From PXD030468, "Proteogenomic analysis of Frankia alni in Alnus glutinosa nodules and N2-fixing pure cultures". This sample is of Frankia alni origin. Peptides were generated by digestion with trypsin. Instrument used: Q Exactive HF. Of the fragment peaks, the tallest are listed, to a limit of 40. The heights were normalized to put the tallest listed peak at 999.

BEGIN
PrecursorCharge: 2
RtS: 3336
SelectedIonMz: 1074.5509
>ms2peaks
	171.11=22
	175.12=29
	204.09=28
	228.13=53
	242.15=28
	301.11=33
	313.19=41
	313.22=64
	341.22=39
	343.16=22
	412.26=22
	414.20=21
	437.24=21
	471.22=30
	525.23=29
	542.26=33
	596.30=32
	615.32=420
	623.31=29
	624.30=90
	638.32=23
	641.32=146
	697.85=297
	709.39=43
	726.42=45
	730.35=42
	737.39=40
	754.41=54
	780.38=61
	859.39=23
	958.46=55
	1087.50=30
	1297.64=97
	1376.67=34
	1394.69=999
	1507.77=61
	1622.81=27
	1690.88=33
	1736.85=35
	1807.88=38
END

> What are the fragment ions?
175.12	y1 +R
615.32	y6
730.35	y7 +D
859.39	y8 +E
958.46	y9 +V
1087.50	y10 +E
1297.64	y12 +PL
1394.69	y13 +P
697.85	y13(2+)
1507.77	y14 +I
1622.81	y15 +D
1736.85	y16 +N
1807.88	y17 +A
171.11	b2 +VA
228.13	b3 +G
341.22	b4 +I
412.26	b5 +A
641.32	b7 +ND
754.41	b8 +I
623.31	b7-H2O
624.30	b7-NH3
737.39	b8-NH3
313.22	a4
726.42	a8
242.15	internal AGI
301.11	internal AND
313.19	internal AGIA
343.16	internal NDI
414.20	internal IAND
437.24	internal PPLE

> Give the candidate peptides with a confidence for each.
VAGIANDIPPLEVEDPSGQAR
Probability: 99%

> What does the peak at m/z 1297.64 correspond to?
Identity of m/z 1297.64: y12 - the last 12 residues (PLEVEDPSGQAR), charge 1+.

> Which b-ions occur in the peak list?
b2, b3, b4, b5, b7 and b8.

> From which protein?
Oxidoreductase,alpha subunit (FRAAL1051, Q0RRU9), residues 536 to 556.

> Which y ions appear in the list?
y1, y6, y7, y8, y9, y10, y12, y13, y14, y15, y16 and y17.